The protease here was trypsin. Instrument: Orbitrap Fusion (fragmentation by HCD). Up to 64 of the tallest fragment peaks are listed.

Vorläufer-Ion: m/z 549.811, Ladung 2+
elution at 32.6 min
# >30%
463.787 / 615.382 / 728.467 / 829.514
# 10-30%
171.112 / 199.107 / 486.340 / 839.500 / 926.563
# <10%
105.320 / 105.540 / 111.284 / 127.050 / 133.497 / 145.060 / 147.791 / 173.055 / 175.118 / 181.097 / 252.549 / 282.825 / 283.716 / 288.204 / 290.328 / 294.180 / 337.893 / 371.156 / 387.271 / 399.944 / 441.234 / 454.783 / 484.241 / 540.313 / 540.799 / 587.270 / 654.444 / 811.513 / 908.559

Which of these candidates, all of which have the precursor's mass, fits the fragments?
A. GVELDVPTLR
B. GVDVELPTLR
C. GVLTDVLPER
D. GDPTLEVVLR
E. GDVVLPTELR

Choose D, GDPTLEVVLR.

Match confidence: secure
Peak assignments: 145.06 a2 | 171.11 PT-CO internal | 173.06 b2 | 175.12 y1 | 181.10 PT-H2O internal | 199.11 PT internal | 288.20 y2 | 371.16 b4 | 387.27 y3 | 441.23 PTLE internal | 454.78 y8-H2O 2+ | 463.79 y8 2+ | 484.24 b5 | 486.34 y4 | 615.38 y5 | 728.47 y6 | 829.51 y7 | 908.56 y8-H2O | 926.56 y8